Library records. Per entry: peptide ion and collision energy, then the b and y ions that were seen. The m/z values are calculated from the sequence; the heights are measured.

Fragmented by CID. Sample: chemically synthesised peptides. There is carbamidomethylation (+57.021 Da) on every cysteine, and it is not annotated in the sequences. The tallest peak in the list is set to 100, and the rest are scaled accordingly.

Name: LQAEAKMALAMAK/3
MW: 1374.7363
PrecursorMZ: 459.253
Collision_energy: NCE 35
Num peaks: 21
147.113 1 y1
218.150 2 y2
242.150 15 b2
313.187 5 b3
349.190 2 y3
368.198 3 y7++
386.705 2 b7++
420.228 4 y4
422.223 3 b8++
432.246 1 y8++
442.230 6 b4
467.764 8 y9++
513.267 2 b5
532.286 5 y10++
533.312 5 y5
567.804 100 y11++
579.804 3 b11++
604.349 5 y6
631.833 21 y12++
641.362 2 b6
735.389 3 y7

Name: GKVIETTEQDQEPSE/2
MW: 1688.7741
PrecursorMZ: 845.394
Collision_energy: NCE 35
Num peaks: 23
285.192 1 b3
332.145 49 y3
398.276 10 b4
461.188 7 y4
527.319 10 b5
589.246 5 y5
628.366 9 b6
679.825 2 b12++
704.273 10 y6
728.352 6 b13++
729.414 10 b7
771.868 14 b14++
832.332 8 y7
858.457 7 b8
961.375 9 y8
986.515 15 b9
1062.422 9 y9
1101.542 15 b10
1163.470 15 y10
1229.601 20 b11
1292.512 13 y11
1358.643 100 b12
1405.597 2 y12

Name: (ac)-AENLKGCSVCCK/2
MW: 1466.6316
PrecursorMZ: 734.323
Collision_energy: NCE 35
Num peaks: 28
243.098 4 b2
307.143 8 y2
328.174 2 b6++
357.140 21 b3
451.705 3 b8++
467.174 21 y3
470.225 16 b4
499.714 20 y8++
501.240 2 b9++
556.256 10 y9++
566.242 9 y4
581.255 5 b10++
598.320 6 b5
613.278 19 y10++
653.275 18 y5
655.341 9 b6
661.270 7 b11++
677.799 22 y11++
813.305 17 y6
815.372 6 b7
870.327 100 y7
902.404 2 b8
998.422 35 y8
1001.472 6 b9
1111.506 6 y9
1161.503 3 b10
1225.549 3 y10
1321.533 3 b11

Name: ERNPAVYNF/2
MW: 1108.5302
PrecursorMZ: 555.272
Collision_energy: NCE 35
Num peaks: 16
166.086 6 y1
280.129 21 y2
286.151 3 b2
400.194 11 b3
415.711 4 b7++
443.193 72 y3
472.733 71 b8++
497.247 10 b4
542.261 14 y4
568.284 19 b5
613.298 2 y5
667.352 100 b6
710.351 11 y6
824.394 6 y7
830.416 35 b7
944.458 9 b8

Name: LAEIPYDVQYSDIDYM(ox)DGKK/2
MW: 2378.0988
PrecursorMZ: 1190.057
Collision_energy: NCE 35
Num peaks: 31
427.255 8 b4
447.256 6 y4
594.292 6 y5
675.798 2 y11++
687.371 3 b6
739.827 2 y12++
757.355 40 y6
789.361 8 y13++
802.398 14 b7
846.875 5 y14++
872.382 22 y7
901.467 12 b8
928.406 3 y15++
976.933 100 y16++
985.466 31 y8
1029.525 9 b9
1033.475 49 y17++
1097.996 8 y18++
1100.493 11 y9
1117.004 3 b19++
1133.515 6 y19++
1279.620 3 b11
1350.588 26 y11
1394.647 14 b12
1478.647 17 y12
1507.731 6 b13
1577.715 35 y13
1622.758 22 b14
1692.742 8 y14
1855.805 5 y15
1952.858 55 y16

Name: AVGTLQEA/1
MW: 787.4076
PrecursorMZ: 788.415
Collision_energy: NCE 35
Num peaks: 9
329.182 25 b4
347.156 22 y3
442.266 19 b5
460.240 12 y4
561.288 5 y5
570.325 44 b6
618.309 32 y6
699.367 100 b7
717.378 3 y7

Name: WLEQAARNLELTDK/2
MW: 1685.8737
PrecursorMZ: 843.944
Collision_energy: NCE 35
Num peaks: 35
262.140 9 y2
300.171 6 b2
363.187 19 y3
428.227 1 b7++
429.213 3 b3
476.271 33 y4
485.249 3 b8++
530.293 3 y9++
541.791 6 b9++
557.272 16 b4
565.812 32 y10++
605.314 14 y5
606.312 12 b10++
628.309 3 b5
629.841 12 y11++
662.854 9 b11++
694.362 33 y12++
699.346 7 b6
713.378 14 b12++
718.398 9 y6
750.904 12 y13++
770.891 3 b13++
832.441 14 y7
855.447 14 b7
969.490 17 b8
988.542 6 y8
1059.579 12 y9
1082.574 36 b9
1130.616 12 y10
1211.617 100 b10
1258.675 7 y11
1324.701 55 b11
1387.718 10 y12
1425.749 28 b12
1540.775 39 b13

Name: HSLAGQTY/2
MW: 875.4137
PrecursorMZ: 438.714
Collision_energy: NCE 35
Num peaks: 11
182.081 41 y1
283.129 42 y2
338.182 2 b3
348.177 25 b7++
409.219 7 b4
411.187 1 y3
466.241 2 b5
468.209 5 y4
539.246 2 y5
594.299 59 b6
695.347 100 b7

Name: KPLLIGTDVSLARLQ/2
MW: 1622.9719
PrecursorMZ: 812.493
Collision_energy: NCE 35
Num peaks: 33
260.160 1 y2
339.239 10 b3
416.262 6 y3
452.323 16 b4
487.299 7 y4
512.805 1 b10++
565.407 32 b5
569.348 1 b11++
600.383 7 y5
604.866 1 b12++
622.429 6 b6
643.377 1 y12++
682.917 15 b13++
687.415 21 y6
699.919 3 y13++
723.476 7 b7
739.459 46 b14++
748.446 21 y14++
786.483 43 y7
838.503 19 b8
901.510 15 y8
937.572 8 b9
1002.558 18 y9
1024.604 4 b10
1059.579 100 y10
1137.688 5 b11
1172.663 45 y11
1208.725 4 b12
1285.747 29 y12
1364.826 2 b13
1398.832 12 y13
1477.910 2 b14
1495.884 7 y14

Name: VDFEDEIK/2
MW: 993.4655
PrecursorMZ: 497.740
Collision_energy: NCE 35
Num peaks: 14
147.113 1 y1
215.103 25 b2
260.197 6 y2
362.171 4 b3
389.239 3 y3
390.692 10 y6++
491.214 1 b4
504.266 7 y4
606.241 2 b5
633.309 15 y5
735.283 4 b6
780.377 100 y6
848.367 4 b7
895.404 19 y7

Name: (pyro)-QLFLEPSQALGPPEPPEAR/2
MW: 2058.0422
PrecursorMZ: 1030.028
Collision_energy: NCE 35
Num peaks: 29
372.192 4 b3
472.251 1 y4
475.241 1 y9++
485.276 7 b4
569.304 71 y5
614.318 13 b5
698.347 8 y6
723.373 61 y14++
787.894 10 y15++
795.400 4 y7
798.403 3 b7
844.436 8 y16++
892.452 100 y8
917.970 10 y17++
926.462 8 b8
949.474 84 y9
974.512 3 y18++
997.499 38 b9
1062.558 16 y10
1110.583 26 b10
1133.595 12 y11
1167.604 24 b11
1261.654 3 y12
1348.686 1 y13
1361.710 2 b13
1445.738 38 y14
1490.753 18 b14
1574.781 2 y15
1884.938 2 b18

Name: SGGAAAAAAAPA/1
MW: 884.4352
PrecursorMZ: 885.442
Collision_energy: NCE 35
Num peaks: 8
486.231 2 b7
542.293 1 y7
557.268 7 b8
613.330 1 y8
628.305 20 b9
699.342 100 b10
796.395 12 b11
798.410 1 y11